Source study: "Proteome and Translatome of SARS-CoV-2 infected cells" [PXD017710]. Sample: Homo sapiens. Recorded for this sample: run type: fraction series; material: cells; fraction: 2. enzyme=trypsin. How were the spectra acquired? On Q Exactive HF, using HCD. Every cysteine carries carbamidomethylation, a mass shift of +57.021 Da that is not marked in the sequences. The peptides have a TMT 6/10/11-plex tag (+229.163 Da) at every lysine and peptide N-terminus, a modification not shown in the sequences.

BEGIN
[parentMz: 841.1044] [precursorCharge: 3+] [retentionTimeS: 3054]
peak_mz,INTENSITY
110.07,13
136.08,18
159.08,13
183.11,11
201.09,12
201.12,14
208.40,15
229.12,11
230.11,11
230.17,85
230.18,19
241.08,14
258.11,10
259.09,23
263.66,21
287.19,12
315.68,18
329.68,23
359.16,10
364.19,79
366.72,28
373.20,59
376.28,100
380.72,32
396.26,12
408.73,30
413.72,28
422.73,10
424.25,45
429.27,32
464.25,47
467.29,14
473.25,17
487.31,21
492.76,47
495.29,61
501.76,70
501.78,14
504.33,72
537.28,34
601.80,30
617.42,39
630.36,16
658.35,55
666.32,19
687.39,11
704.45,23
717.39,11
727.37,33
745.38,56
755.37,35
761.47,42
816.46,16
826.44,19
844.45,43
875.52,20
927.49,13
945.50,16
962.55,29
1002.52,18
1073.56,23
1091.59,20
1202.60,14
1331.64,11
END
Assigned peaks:
- y1 +K, 376.28
- y2 +Q, 504.33
- y3 +L, 617.42
- y4 +S, 704.45
- y5 +G, 761.47
- y6 +N, 875.52
- y7 +S, 962.55
- y8 +E, 1091.59
- b1 +G, 287.19
- b2 +H, 424.25
- b3 +A, 495.29
- b4 +Y, 658.35
- b4++, 329.68
- b5 +S, 745.38
- b5++, 373.20
- b6 +V, 844.45
- b6++, 422.73
- b7 +T, 945.50
- b7++, 473.25
- b8 +G, 1002.52
- b8++, 501.76
- b9 +A, 1073.56
- b9++, 537.28
- b10 +E, 1202.60
- b10++, 601.80
- b11 +E, 1331.64
- b11++, 666.32
- y2-NH3, 487.31
- b5-H2O, 727.37
- b5-H2O++, 364.19
- b6-H2O, 826.44
- b6-H2O++, 413.72
- b7-H2O, 927.49
- b7-H2O++, 464.25
- b8-H2O++, 492.76
- a2, 396.26
- a3, 467.29
- a4, 630.36
- a5, 717.39
- a6, 816.46
- int TG, 159.08
- int VT-H2O, 183.11
- int AE, 201.09
- int VT, 201.12
- int EV, 229.12
- int TGA, 230.11
- int EE-H2O, 241.08
- int GAE, 258.11
- int EE, 259.09
- int TGAE, 359.16
- H immonium, 110.07
- Y immonium, 136.08
- intact tag, 230.17
Putative peptide: GHAYSVTGAEEVESNGSLQK
Probability correct: 0.99
Monoisotopic mass: 2520.2862 Da; Error: +2.1 ppm; Share of listed intensity explained: 86%; Cleavages seen: 19 of 19; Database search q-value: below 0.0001; From protein: Calpain-2 catalytic subunit (CAPN2, P17655); Location: 261-280; Precursor neutral mass: 2520.291 Da